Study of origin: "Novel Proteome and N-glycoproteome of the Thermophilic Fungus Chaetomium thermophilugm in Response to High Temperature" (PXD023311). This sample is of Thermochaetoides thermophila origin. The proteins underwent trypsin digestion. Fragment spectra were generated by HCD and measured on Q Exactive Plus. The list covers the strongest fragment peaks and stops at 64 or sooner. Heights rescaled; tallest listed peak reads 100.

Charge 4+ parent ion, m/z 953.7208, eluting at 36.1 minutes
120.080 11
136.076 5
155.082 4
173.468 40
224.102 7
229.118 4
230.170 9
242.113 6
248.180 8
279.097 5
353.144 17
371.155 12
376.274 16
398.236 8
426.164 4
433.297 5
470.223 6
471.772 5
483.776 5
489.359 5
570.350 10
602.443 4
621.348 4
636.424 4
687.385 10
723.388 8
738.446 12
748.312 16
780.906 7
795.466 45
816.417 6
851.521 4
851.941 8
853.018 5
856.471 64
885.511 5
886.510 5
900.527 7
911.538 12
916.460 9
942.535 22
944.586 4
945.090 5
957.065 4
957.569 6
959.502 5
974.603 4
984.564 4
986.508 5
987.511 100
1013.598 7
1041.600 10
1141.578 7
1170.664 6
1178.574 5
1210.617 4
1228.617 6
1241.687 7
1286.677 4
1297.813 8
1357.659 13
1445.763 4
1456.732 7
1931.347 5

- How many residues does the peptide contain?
  Number of residues: 32.

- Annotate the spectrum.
  120.080 [immonium F], 136.076 [immonium Y], 155.082 [int(PG)], 224.102 [int(PGS-H2O)], 229.118 [int(EV)], 230.170 [cleaved tag], 242.113 [int(PGS)], 279.097 [int(YD)], 371.155 [int(PGSE)], 376.274 [y1], 398.236 [y4^2], 426.164 [int(YDF)], 470.223 [int(PGSEV)], 471.772 [y5^2], 570.350 [y2], 621.348 [y8^2], 723.388 [y10^2], 780.906 [y11^2], 795.466 [y4], 816.417 [y12^2], 851.941 [y13^2], 856.471 [b8], 916.460 [y14^2], 942.535 [y5], 987.511 [b9], 1041.600 [y6], 1141.578 [b11], 1178.574 [y18^2], 1210.617 [b12-H2O], 1228.617 [b12], 1241.687 [y8], 1357.659 [b13], 1445.763 [y10], 1456.732 [b14]

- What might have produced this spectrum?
  1) (+229.16)-LGLGGGGDMPGSEVYDFVEAADGFAEVFPQH(+57.02)K(+229.16) (confidence 90%)

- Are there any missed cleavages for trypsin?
  It has none.

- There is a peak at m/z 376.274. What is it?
  Assignment for m/z 376.274: y1, i.e. the last residue (K), charge 1+.

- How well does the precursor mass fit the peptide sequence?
  m/z (calc) = 953.7224; error = -1.7 ppm.